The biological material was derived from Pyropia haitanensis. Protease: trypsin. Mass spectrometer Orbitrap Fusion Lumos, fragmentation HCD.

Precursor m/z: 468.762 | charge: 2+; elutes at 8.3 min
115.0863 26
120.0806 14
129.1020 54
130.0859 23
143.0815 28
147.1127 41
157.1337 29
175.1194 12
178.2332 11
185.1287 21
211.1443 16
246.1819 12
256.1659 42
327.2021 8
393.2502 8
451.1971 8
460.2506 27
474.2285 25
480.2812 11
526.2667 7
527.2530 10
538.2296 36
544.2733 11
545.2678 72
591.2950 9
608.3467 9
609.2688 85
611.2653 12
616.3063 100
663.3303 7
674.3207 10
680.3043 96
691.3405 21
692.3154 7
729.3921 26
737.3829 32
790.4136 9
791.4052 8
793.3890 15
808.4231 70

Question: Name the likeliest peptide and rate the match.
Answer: KAEQSFVK
Assignment confidence: 99%

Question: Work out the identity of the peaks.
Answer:
147.1127: y1 +K
246.1819: y2 +V
393.2502: y3 +F
480.2812: y4 +S
608.3467: y5 +Q
737.3829: y6 +E
808.4231: y7 +A
544.2733: b5
691.3405: b6 +F
790.4136: b7 +V
129.1020: y1-H2O
130.0859: y1-NH3
526.2667: b5-H2O
527.2530: b5-NH3
674.3207: b6-NH3
460.2506: p-NH3(2+)
120.0806: imm F